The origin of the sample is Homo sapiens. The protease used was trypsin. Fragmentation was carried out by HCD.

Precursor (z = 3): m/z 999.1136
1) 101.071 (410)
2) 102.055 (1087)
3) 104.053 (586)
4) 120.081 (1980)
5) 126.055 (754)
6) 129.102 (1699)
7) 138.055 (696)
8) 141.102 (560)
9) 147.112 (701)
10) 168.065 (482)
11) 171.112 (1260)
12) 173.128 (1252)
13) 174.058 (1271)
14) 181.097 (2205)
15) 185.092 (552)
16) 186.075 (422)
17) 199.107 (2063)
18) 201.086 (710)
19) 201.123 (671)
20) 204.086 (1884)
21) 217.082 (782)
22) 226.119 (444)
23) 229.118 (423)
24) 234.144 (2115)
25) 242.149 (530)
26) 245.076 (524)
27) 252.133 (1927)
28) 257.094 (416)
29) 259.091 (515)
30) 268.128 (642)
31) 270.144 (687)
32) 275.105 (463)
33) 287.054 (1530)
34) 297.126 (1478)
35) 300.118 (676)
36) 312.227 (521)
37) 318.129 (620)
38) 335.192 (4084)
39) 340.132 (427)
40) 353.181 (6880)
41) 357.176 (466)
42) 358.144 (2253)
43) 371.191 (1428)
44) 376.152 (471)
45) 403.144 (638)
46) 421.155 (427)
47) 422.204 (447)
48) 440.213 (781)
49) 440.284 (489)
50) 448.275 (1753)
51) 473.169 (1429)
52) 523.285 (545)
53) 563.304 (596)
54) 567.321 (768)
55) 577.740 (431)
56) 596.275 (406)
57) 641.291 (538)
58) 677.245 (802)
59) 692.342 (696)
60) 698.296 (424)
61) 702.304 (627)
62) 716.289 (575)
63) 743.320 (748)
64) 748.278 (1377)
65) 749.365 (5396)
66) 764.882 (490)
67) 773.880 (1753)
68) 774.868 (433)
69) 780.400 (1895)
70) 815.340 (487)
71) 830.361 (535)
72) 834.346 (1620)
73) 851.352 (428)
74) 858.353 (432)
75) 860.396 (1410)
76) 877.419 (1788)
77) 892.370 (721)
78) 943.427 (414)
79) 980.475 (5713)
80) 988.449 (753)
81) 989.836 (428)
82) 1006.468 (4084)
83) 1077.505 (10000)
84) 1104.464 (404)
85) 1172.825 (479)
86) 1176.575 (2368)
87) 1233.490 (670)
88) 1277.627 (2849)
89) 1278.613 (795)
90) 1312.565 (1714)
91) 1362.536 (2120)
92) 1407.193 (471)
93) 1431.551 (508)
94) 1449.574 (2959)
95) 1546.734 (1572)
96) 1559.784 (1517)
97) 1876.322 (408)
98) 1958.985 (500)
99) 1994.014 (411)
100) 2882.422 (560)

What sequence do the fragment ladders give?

Precursor record: m/z 999.1136 | charge 3+ | neutral mass 2994.319 Da.

Start at 19.018 (water plus a proton) and follow the y series from the C-terminus:
y1 147.112: +128.094 = K
y2 234.144: +87.032 = S
y3 335.192: +101.048 = T
y4 448.275: +113.083 = L/I
y5 563.304: +115.029 = D
y6 692.342: +129.038 = E
y7 749.365: +57.023 = G
y8 877.419: +128.054 = Q
y9 1006.468: +129.049 = E
y10 1077.505: +71.037 = A
y11 1176.575: +99.070 = V
y12 1277.627: +101.052 = T
How far from the last y ion to MH+? 1717.70 = an unread stretch

From the N-terminus, the b series, with one proton (1.007) as its origin:
b1 174.058: +173.051 = M with the terminal +42.01
b2 275.105: +101.047 = T
b3 376.152: +101.047 = T
b 677.245: +301.093 = perhaps D + W (order unknown)
b 748.278: +71.033 = A
b 1104.464: +356.186 = an unread stretch
b 1233.490: +129.026 = E
b 1362.536: +129.046 = E
b 1449.574: +87.038 = S

The complement of y 1277.627 lies 269.13 from b 1449.574: an unread stretch

Combined: (ac)-MTT<gap 301.093>A<gap 356.186>EES<gap 269.13>TVAEQGEDLTSK. These steps give only the mass of each gap. Each L may be isoleucine.

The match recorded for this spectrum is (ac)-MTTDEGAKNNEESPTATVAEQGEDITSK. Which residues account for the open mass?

301.093: DEG, 301.091 by calculation
356.186: KNN, 356.181 by calculation
269.13: PTA, 269.138 by calculation
Whole peptide: calculated 2994.325 Da, measured 2994.319.

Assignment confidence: 99%
What each peak is:
| m/z | ion |
|---|---|
| 101.071 | imm(Q) |
| 102.055 | imm(E) |
| 104.053 | imm(M) |
| 129.102 | y_1-18 |
| 147.112 | y_1 |
| 171.112 | int(VA) |
| 173.128 | int(TV-28) |
| 174.058 | b_1 |
| 181.097 | int(PT-18) |
| 185.092 | int(SP) |
| 199.107 | int(PT) |
| 201.086 | int(AE) |
| 201.123 | int(TV) |
| 217.082 | int(TD) |
| 229.118 | int(DI) |
| 234.144 | y_2 |
| 245.076 | int(DE) |
| 252.133 | int(PTA-18) |
| 257.094 | b_2-18 |
| 259.091 | int(EE) |
| 270.144 | int(PTA) |
| 275.105 | b_2 |
| 300.118 | int(TTD-18) |
| 318.129 | int(TTD) |
| 335.192 | y_3 |
| 357.176 | int(SPTA) |
| 358.144 | b_3-18 |
| 371.191 | int(PTAT) |
| 376.152 | b_3 |
| 403.144 | int(TDEG) |
| 448.275 | y_4 |
| 473.169 | b_4-18 |
| 563.304 | y_5 |
| 677.245 | b_6 |
| 692.342 | y_6 |
| 716.289 | b_13-18^2 |
| 748.278 | b_7 |
| 749.365 | y_7 |
| 764.882 | y_15-18^2 |
| 773.880 | y_15^2 |
| 815.340 | b_15-18^2 |
| 851.352 | b_16-17^2 |
| 858.353 | b_8-18 |
| 860.396 | y_8-17 |
| 877.419 | y_8 |
| 988.449 | y_9-18 |
| 1006.468 | y_9 |
| 1077.505 | y_10 |
| 1104.464 | b_10 |
| 1176.575 | y_11 |
| 1233.490 | b_11 |
| 1277.627 | y_12 |
| 1362.536 | b_12 |
| 1431.551 | b_13-18 |
| 1449.574 | b_13 |